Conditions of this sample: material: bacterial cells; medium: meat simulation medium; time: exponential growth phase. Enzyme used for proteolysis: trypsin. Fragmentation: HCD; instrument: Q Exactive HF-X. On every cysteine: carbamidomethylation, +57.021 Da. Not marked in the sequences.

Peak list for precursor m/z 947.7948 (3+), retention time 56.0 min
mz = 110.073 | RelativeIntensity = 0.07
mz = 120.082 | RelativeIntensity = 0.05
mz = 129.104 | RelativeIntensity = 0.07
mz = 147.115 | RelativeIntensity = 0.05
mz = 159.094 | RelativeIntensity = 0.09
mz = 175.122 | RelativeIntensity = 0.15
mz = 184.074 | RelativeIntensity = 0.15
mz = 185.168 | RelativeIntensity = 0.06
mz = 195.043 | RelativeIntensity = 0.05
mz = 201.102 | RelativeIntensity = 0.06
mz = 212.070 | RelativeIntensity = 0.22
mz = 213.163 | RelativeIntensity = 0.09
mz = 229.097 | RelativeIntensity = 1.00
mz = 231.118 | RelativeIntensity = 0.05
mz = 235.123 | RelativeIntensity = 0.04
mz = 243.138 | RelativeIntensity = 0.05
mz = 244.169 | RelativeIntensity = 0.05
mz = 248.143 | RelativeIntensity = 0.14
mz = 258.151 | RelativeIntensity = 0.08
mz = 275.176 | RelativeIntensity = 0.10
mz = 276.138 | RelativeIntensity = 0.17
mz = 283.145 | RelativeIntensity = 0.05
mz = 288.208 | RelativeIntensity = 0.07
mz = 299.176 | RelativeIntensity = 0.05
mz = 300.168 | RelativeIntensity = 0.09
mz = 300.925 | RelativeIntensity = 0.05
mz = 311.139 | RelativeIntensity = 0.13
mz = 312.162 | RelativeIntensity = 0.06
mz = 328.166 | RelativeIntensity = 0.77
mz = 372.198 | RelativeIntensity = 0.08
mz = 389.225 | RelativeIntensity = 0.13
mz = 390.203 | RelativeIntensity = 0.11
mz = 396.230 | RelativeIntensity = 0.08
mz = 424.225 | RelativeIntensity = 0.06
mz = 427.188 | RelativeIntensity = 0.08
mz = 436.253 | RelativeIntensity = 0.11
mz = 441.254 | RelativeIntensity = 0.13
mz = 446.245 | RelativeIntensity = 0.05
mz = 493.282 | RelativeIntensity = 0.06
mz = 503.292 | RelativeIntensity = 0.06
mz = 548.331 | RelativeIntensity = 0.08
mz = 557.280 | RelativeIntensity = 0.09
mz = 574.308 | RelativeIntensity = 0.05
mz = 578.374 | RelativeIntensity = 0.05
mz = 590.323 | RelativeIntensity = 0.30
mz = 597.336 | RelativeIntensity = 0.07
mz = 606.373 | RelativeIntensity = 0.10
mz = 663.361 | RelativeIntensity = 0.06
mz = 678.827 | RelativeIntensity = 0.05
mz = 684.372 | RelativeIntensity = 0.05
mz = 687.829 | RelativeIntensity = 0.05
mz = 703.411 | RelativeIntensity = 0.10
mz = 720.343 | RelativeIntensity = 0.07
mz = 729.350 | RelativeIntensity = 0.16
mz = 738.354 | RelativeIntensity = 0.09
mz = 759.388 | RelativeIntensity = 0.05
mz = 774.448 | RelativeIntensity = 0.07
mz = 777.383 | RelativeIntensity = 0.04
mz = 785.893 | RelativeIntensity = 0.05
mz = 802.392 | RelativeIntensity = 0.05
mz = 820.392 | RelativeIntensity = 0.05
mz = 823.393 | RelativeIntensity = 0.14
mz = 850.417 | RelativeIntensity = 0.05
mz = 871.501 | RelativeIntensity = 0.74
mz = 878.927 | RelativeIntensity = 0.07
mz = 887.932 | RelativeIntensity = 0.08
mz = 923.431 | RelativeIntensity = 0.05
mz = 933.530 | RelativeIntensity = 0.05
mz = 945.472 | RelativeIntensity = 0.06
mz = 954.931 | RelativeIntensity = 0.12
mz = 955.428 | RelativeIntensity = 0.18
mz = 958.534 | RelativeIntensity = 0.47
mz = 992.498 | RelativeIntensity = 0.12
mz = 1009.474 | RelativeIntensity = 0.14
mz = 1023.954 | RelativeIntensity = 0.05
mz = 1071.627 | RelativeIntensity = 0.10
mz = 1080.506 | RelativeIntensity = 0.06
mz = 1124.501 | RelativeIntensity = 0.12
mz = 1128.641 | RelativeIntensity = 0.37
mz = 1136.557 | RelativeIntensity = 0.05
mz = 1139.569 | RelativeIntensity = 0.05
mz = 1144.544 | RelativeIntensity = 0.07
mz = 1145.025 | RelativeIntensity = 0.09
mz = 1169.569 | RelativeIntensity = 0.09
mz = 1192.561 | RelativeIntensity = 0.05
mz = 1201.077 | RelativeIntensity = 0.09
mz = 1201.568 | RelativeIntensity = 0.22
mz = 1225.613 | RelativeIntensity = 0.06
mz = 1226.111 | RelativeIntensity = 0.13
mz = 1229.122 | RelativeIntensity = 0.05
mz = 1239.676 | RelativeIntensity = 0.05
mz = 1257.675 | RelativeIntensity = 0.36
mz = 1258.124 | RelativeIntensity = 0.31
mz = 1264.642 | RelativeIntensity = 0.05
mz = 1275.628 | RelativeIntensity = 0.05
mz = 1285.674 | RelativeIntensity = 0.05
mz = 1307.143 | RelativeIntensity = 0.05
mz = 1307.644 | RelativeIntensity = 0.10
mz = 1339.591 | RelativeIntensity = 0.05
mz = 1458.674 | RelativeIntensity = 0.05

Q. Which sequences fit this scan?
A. NNVLLELHPGAGGTESQDWCDM[Oxidation]LLR
P(correct): 99%

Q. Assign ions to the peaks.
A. Imm-H (110.073), Imm-W (159.094), y1 (175.122), a2 (201.102), b2-NH3 (212.070), b2 (229.097), int(PGAG) (283.145), y2 (288.208), a3 (300.168), b3-NH3 (311.139), b3 (328.166), b4-NH3 (424.225), b4 (441.254), int(LELH) (493.282), y4 (548.331), y5 (663.361), y6 (823.393), b8 (933.530), y7-CH4SO (945.472), y17^2+ (954.931), y17^2+ M+1 (955.428), y7 (1009.474), y8 (1124.501), y21-NH3^2+ (1192.561), y21^2+ (1201.077), y23^2+ (1307.143), y23^2+ M+1 (1307.644), y10 (1339.591)

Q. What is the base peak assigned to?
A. The peak at m/z 229.097 is the ion b2, which here means the first 2 residues (NN), charge 1+.

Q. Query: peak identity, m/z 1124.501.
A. The ion observed at m/z 1124.501 is y8. It represents the last 8 residues (DWCDMLLR), charge 1+.